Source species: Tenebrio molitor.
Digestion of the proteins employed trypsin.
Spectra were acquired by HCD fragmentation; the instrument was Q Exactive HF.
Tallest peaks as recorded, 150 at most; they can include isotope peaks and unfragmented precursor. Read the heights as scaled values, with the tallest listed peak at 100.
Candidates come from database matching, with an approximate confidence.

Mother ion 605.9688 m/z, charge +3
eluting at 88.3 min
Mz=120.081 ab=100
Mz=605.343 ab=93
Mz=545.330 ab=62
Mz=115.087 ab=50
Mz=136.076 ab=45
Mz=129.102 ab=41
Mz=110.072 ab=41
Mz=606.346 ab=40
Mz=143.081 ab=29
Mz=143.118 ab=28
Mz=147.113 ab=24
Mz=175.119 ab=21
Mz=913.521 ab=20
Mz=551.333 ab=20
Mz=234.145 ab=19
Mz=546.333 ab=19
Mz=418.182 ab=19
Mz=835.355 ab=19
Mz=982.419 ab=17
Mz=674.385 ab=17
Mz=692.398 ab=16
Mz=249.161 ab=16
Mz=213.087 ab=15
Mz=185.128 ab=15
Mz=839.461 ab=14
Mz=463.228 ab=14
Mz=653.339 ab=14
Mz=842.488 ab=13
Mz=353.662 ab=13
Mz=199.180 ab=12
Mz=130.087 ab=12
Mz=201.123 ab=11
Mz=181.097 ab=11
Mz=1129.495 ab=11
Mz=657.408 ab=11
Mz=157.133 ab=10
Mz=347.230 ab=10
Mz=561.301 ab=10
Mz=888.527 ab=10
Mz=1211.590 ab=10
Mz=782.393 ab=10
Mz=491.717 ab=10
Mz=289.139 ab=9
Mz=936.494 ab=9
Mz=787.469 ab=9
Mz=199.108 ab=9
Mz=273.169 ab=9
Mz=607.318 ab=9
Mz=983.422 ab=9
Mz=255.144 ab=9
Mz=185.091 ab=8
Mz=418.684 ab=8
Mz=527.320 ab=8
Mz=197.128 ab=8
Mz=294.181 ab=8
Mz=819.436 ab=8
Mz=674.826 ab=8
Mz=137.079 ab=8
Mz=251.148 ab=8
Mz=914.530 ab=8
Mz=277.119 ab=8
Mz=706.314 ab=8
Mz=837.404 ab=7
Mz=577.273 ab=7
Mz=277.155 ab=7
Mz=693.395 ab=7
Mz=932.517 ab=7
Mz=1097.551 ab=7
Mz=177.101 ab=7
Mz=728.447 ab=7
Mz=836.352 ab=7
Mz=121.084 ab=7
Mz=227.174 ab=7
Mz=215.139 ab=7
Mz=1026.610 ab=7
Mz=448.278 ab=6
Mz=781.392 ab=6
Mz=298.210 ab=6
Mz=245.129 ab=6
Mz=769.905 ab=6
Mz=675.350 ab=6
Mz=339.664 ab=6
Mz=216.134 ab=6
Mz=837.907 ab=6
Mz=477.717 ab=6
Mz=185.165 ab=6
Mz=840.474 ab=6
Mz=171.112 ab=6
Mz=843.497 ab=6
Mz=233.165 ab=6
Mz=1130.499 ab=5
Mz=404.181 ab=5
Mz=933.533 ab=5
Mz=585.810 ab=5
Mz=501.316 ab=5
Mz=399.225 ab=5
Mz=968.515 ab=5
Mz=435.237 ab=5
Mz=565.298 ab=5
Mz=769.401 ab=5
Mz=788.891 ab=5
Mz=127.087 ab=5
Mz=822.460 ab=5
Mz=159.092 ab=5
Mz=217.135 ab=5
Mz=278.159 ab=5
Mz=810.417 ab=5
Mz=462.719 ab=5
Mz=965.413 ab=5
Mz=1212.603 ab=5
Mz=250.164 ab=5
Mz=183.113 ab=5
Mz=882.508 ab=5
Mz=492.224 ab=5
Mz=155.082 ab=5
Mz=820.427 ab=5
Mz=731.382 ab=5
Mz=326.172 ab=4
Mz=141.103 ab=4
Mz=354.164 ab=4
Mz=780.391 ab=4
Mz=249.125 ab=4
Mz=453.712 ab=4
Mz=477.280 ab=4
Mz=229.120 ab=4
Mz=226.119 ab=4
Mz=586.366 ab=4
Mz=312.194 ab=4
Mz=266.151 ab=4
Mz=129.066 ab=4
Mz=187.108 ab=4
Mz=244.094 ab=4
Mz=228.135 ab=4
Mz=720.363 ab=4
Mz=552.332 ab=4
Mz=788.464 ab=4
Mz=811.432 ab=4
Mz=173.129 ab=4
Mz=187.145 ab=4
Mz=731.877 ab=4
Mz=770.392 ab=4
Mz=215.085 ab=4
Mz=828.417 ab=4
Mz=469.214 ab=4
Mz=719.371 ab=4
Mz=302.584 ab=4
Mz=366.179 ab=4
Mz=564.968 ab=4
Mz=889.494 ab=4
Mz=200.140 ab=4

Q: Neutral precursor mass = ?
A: 1814.885 Da; that is (m/z − 1.00728) times 3.

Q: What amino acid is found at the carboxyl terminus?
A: Lysine [K].

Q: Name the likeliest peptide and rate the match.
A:
1. AAPDIHNEEFFPTLSK	firm, 99%

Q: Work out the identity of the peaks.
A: 110.072 immonium H | 115.087 a2+ | 120.081 immonium F | 121.084 immonium F iso1 | 129.102 y1-H2O+ | 130.087 y1-NH3+ | 143.081 b2+ | 147.113 y1+ | 216.134 y2-H2O+ | 234.145 y2+ | 273.169 y5++ | 294.181 internal PTL-H2O | 312.194 internal PTL | 326.172 internal PDI | 347.230 y3+ | 366.179 internal DIH | 399.225 internal PTLS | 448.278 y4+ | 463.228 internal PDIH | 527.320 y5-H2O+ | 545.330 y5+ | 546.333 y5+ iso1 | 577.273 internal PDIHN | 674.385 y6-H2O+ | 674.826 y11++ | 692.398 y6+ | 693.395 y6+ iso1 | 706.314 internal PDIHNE | 731.382 y12++ | 731.877 y12++ iso1 | 788.891 y13++ | 828.417 y14-H2O++ | 837.404 y14++ | 837.907 y14++ iso1 | 839.461 y7+ | 968.515 y8+ | 1097.551 y9+ | 1211.590 y10+ | 1212.603 y10+ iso1